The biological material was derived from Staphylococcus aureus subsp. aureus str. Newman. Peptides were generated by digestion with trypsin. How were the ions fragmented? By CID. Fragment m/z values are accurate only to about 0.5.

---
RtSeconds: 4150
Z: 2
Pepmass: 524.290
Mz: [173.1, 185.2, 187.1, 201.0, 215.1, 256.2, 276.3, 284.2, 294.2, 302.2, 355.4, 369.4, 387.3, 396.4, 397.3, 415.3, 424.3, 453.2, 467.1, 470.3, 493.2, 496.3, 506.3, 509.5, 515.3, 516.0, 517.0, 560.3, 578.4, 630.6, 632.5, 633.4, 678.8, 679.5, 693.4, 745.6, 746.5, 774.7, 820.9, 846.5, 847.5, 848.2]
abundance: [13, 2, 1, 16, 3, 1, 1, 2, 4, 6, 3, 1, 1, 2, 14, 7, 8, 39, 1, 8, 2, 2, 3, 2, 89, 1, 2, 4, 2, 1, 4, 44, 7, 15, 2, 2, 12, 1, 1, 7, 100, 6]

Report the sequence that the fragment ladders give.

Since the precursor at m/z 524.290 has charge 2+, its neutral mass is 1046.565 Da.

y ladder, starting at 19.018 for water plus a proton, read from the C-terminus:
y ion 185.2: +166.2 = an unread stretch
y ion 256.2: +71.0 = A
y ion 355.4: +99.2 = V
y ion 470.3: +114.9 = D
y ion 633.4: +163.1 = Y
y ion 746.5: +113.1 = L/I
y ion 847.5: +101.0 = T
The gap from the last y ion to the whole peptide (MH+) is 200.1, which corresponds to possibly A + E, or L/I + S, or T + V

b series | from N-terminus | start H+ (1.007):
b2 201.0: +200.0 = possibly A + E, or L/I + S, or T + V
b3 302.2: +101.2 = T
b4 415.3: +113.1 = L/I
b5 578.4: +163.1 = Y
b6 693.4: +115.0 = D
Delta mass, final b ion to full peptide (MH+ minus water): 336.2 = an unread stretch

From these steps alone: <200.0>TLYDVA<166.2>. Mass does not tell L from I, so L stands for either.

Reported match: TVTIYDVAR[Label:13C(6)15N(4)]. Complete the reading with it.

200.0 Da is TV, whose residues add up to 200.116.
166.2 Da is R[Label:13C(6)15N(4)], whose residues add up to 166.109.
Peptide mass: 1046.564 Da (calculated).

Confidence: high
Assignments: [(173.1, "a2"), (185.2, "y1"), (201.0, "b2"), (256.2, "y2"), (284.2, "b3-H2O"), (302.2, "b3"), (355.4, "y3"), (397.3, "b4-H2O"), (415.3, "b4"), (424.3, "y7++"), (470.3, "y4"), (515.3, "precursor-H2O++"), (560.3, "b5-H2O"), (578.4, "b5"), (633.4, "y5"), (693.4, "b6"), (746.5, "y6"), (847.5, "y7")]